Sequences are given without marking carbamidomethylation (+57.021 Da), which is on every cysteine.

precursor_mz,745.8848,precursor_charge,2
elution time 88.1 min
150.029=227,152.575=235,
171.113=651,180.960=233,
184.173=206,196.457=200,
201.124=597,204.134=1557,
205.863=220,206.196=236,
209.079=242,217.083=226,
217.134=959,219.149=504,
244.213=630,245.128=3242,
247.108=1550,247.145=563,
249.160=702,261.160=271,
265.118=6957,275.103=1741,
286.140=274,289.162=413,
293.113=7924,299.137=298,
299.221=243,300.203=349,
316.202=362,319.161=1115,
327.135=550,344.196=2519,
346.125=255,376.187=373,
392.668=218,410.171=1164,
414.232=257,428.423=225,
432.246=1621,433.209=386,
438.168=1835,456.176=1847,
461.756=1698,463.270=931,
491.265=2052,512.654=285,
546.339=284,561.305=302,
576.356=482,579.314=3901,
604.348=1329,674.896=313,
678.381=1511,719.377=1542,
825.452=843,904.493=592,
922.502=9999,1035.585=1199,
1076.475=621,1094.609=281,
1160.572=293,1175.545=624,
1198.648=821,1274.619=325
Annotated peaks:
204.13	y2
319.16	y3
432.25	y4
579.31	y5
678.38	y6
825.45	y7
922.50	y8
461.76	y8^2+
1035.59	y9
1198.65	y10
293.11	b2
456.18	b3
414.23	y4-H2O
561.31	y5-H2O
904.49	y8-H2O
275.10	b2-H2O
438.17	b3-H2O
265.12	a2
217.13	internal PF-CO
219.15	internal FV-CO
245.13	internal PF
247.15	internal FV
261.16	internal FL
286.14	internal LDG
299.14	internal YY-CO
327.14	internal YY
344.20	internal PFV
376.19	internal FLD
433.21	internal FLDG
491.27	internal PFVF
604.35	internal PFVFL
719.38	internal PFVFLD
Peptide: EYYLPFVFLDGK (confidence 99%)
Chemical formula: C75H103N13O19
Intensity explained: 81%
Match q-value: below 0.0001
Protein's organism: Entamoeba histolytica
Order not shown by the fragments: E1-Y2, G11-K12

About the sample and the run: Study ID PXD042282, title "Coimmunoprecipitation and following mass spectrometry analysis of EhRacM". This one is from Entamoeba histolytica HM-1:IMSS. The sample: strain: HM-1:IMSS; material: trophozoites; genotype: HA-EhRacM overexpression; treatment: DSP crosslinking; medium: BIS medium; extract: anti-HA co-immunoprecipitation eluate. The digestion used trypsin. Analysis was carried out on Orbitrap Fusion Lumos.